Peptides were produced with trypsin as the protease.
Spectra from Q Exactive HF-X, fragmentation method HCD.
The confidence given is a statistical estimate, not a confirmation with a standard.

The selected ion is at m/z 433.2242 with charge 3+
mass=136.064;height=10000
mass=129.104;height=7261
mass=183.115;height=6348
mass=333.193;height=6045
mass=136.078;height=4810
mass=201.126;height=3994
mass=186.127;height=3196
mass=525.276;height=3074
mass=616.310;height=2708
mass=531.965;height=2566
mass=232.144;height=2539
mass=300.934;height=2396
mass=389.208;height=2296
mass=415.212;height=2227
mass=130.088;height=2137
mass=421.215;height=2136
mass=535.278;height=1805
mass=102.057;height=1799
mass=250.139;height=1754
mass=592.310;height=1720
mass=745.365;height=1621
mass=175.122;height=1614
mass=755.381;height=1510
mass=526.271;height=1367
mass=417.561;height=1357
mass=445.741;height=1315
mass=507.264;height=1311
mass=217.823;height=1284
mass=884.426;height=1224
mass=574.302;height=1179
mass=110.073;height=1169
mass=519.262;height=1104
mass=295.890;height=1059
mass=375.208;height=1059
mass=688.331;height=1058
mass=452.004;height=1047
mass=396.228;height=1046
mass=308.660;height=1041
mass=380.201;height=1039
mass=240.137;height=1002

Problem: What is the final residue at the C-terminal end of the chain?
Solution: Arginine (R)

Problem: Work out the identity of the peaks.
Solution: y1 +R at 175.122, y2 +G at 232.144, y3 +T at 333.193, y6 +GTT at 592.310, y7 +Y at 755.381, y8 +E at 884.426, y10^2 +GK at 535.278, y6-H2O at 574.302, y10-H2O^2 at 526.271, b4-H2O at 396.228, b5-H2O at 525.276, b7-H2O at 745.365, a1 at 102.057, a2 at 201.126, KEY internal at 421.215, Y immonium at 136.078

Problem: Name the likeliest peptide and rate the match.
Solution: EVGKEYGTTTGR
Conf.: 0.99

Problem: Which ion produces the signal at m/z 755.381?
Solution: At m/z 755.381 the ion is y7, which denotes the last 7 residues (YGTTTGR), charge 1+.

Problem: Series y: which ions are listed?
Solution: y1, y2, y3, y6, y7, y8 and y10.

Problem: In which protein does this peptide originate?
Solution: Adenylosuccinate synthetase (purA, A0A2R8A4T9, Carnobacterium divergens), residues 291 to 302; it is shared, with other genes numbering 1.